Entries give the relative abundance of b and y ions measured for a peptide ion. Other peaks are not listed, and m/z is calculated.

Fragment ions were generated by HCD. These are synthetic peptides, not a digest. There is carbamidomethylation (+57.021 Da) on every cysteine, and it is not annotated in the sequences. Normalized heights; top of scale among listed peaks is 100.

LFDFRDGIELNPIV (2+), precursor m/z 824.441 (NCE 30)
231.170	7	y2
261.160	6	b2
328.223	60	y3
376.187	4	b3
442.266	8	y4
547.269	12	b9^2
603.811	10	b10^2
660.833	20	b11^2
679.356	3	b5
709.359	14	b12^2
794.383	4	b6
851.405	2	b7
964.489	12	b8
1093.531	31	b9
1206.615	22	b10
1272.695	2	y11
1320.658	100	b11
1387.722	3	y12

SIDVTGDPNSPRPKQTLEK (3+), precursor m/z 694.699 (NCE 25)
201.123	22	b2
316.150	41	b3
415.219	9	b4
516.266	5	b5
697.891	47	y12^2
755.405	6	y13^2
783.915	48	y14^2
834.439	92	y15^2
883.973	27	y16^2
941.487	100	y17^2

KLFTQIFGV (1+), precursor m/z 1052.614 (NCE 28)
322.176	3	y3
389.255	9	b3
435.260	3	y4
563.319	4	y5
618.361	33	b5
664.366	4	y6
731.445	100	b6
811.435	3	y7
878.513	72	b7
935.535	22	b8

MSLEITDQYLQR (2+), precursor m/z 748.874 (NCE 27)
175.119	9	y1
219.080	13	b2
303.178	12	y2
332.164	10	b3
416.262	9	y3
461.206	32	b4
518.775	3	y8^2
574.291	7	b5
579.325	12	y4
639.838	4	y10^2
675.338	2	b6
683.354	2	y11^2
707.383	17	y5
790.365	1	b7
822.410	30	y6
923.458	100	y7
1036.542	59	y8
1081.487	3	b9
1165.585	35	y9
1278.669	9	y10
1365.701	7	y11

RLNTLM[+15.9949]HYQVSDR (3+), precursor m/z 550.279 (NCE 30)
175.119	51	y1
299.687	10	b5^2
373.205	6	b6^2
377.178	21	y3
384.188	7	y6^2
384.235	2	b3
441.734	41	b7^2
452.717	33	y7^2
476.246	50	y4
485.283	31	b4
523.266	56	b8^2
526.235	9	y8^2
587.295	38	b9^2
598.367	40	b5
604.305	100	y5
636.830	6	b10^2
737.859	9	b12^2
745.403	55	b6
767.368	94	y6
882.461	16	b7
904.427	27	y7